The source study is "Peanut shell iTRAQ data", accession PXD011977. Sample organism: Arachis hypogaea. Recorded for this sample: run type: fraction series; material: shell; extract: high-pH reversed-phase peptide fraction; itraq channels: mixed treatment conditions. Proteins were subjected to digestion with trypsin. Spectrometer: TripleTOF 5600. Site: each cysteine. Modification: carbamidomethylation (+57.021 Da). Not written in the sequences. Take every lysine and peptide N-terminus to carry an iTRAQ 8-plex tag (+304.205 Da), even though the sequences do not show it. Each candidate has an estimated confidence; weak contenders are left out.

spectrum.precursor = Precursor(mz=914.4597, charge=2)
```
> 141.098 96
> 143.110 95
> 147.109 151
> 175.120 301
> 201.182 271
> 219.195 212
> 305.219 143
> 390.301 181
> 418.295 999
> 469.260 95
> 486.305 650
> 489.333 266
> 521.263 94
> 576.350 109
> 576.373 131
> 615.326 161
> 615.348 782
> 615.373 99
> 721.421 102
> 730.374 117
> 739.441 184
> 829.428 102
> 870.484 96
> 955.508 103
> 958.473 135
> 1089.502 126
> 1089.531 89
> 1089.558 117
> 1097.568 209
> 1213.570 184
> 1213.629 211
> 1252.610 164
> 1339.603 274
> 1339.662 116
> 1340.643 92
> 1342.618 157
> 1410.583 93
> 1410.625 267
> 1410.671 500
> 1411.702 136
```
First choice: LASYMEVDEPTLR
Match confidence: 99%
PTMs: only the fixed ones; Chemical formula: C73[13C]7H130N19[15N]O26S; Share of listed intensity explained: 68%; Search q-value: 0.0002; Protein match: Eukaryotic translation initiation factor 3 subunit L (Ahy_A10g048141, A0A444X6U8); Location: 443-455; Observed mass: 1826.905 Da; Residues whose order the peaks leave open: P10-L12
Identified fragments:
- y1, 175.12
- tag ion, 305.22
- a1, 390.30
- b1, 418.30
- y4-17, 469.26
- y4, 486.31
- b2, 489.33
- b3, 576.37
- y5, 615.35
- b4-18, 721.42
- y6, 730.37
- b4, 739.44
- y7, 829.43
- b5, 870.48
- y8, 958.47
- y9, 1089.53
- b8, 1213.63
- y10, 1252.61
- y11, 1339.60
- b9, 1342.62
- y12, 1410.67